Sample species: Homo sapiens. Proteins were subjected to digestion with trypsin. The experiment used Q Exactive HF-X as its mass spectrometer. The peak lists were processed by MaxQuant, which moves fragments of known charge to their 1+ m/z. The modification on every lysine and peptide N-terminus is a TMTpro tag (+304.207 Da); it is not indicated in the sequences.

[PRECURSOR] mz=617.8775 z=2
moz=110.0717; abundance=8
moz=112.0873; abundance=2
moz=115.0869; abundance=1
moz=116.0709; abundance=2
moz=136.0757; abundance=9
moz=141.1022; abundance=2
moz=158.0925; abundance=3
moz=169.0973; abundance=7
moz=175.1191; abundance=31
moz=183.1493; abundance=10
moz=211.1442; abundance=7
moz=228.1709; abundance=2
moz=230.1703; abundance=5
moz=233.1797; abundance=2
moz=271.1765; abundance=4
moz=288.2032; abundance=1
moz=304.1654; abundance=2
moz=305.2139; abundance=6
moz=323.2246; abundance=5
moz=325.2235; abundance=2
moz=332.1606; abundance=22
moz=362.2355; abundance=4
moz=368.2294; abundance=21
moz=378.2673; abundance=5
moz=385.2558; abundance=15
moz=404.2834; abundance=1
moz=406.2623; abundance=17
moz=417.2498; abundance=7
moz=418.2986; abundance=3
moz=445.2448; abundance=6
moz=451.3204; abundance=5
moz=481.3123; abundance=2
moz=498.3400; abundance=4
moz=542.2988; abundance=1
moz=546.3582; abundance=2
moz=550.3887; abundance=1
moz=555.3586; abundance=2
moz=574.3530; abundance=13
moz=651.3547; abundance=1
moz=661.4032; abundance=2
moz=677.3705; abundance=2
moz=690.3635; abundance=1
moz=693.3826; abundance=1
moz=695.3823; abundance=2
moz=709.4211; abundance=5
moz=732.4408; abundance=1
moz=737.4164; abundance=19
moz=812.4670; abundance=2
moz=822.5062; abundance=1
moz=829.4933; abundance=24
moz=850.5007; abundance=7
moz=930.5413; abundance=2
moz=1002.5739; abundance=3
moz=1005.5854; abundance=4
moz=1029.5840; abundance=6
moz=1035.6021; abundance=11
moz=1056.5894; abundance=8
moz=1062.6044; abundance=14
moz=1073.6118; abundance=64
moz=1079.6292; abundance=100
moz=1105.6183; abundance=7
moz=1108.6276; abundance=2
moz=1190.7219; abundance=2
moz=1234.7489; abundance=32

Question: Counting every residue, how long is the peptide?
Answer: It contains 8 residues.

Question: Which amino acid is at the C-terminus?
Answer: Arginine, i.e. R.

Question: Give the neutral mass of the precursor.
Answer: 1233.740 Da, which is the difference m/z − 1.00728 multiplied by 2.

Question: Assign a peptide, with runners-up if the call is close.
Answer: TPAYIPIR (99%)

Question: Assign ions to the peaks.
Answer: 175.1191: y1; 288.2032: y2; 385.2558: y3; 498.3400: y4; 661.4032: y5; 732.4408: y6; 829.4933: y7; 406.2623: b1; 574.3530: b3; 737.4164: b4; 850.5007: b5; 158.0925: y1-NH3; 271.1765: y2-NH3; 368.2294: y3-NH3; 481.3123: y4-NH3; 812.4670: y7-NH3; 378.2673: a1; 546.3582: a3; 709.4211: a4; 822.5062: a5; 1234.7489: parent; 332.1606: PAY internal; 445.2448: PAYI internal; 542.2988: PAYIP internal; 112.0873: imm. R-NH3; 136.0757: imm. Y; 305.2139: intact tag

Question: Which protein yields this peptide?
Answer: Procollagen galactosyltransferase 1 (COLGALT1, Q8NBJ5), residues 214 to 221.

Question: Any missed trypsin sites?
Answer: No missed cleavages.

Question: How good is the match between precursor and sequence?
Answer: The expected m/z is 617.8776, making the error -0.1 ppm.